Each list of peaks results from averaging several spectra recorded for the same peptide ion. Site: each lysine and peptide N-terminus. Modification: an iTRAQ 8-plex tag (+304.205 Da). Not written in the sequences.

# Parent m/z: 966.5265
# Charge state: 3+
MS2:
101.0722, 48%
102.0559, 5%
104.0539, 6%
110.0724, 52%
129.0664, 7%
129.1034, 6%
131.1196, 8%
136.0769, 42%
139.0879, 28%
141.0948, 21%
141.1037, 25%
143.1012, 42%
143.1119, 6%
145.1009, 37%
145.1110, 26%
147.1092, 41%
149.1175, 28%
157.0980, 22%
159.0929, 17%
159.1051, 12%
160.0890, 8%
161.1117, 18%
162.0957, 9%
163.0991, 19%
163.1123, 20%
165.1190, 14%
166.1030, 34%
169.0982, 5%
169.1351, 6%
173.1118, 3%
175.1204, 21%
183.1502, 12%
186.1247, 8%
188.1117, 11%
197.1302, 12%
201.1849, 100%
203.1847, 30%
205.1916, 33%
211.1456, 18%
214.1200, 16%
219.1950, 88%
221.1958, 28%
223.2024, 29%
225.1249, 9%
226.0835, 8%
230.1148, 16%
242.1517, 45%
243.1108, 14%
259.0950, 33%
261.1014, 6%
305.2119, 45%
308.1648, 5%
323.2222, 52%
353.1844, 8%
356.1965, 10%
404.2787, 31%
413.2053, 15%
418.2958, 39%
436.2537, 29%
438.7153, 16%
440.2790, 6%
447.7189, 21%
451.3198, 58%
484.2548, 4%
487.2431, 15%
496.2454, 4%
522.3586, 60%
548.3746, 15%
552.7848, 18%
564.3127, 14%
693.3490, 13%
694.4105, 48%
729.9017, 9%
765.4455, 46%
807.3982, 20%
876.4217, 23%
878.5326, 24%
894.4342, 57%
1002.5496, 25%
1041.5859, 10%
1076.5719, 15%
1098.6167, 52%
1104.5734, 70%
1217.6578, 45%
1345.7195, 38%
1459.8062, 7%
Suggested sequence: MQENSPLLQLQNVGYLAGDAK
Reliability: very high, 99%
Molecular formula: C113[13C]14H209N33[15N]2O39S | Monoisotopic mass: 2896.5578 Da | Bond coverage: 15 of 20 | Residues whose order the peaks leave open: P6-L7, L10-V13, G18-D19
Identified fragments:
m/z 101.07: Imm-Q
m/z 102.06: Imm-E
m/z 104.05: Imm-M
m/z 136.08: Imm-Y
m/z 242.15: internal-LAG
m/z 305.21: cleaved tag
m/z 356.20: internal-LQN
m/z 436.25: b(1)
m/z 451.32: y(1)
m/z 484.25: internal-QLQN
m/z 522.36: y(2)
m/z 564.31: b(2)
m/z 693.35: b(3)
m/z 694.41: y(4)
m/z 765.45: y(5)
m/z 807.40: b(4)
m/z 876.42: b(5)-H2O
m/z 878.53: y(6)
m/z 894.43: b(5)
m/z 1041.59: y(7)
m/z 1076.57: a(7)
m/z 1098.62: y(8)
m/z 1104.57: b(7)
m/z 1217.66: b(8)
m/z 1345.72: b(9)

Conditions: The sample under study is from Escherichia coli. Fragmentation mode: HCD.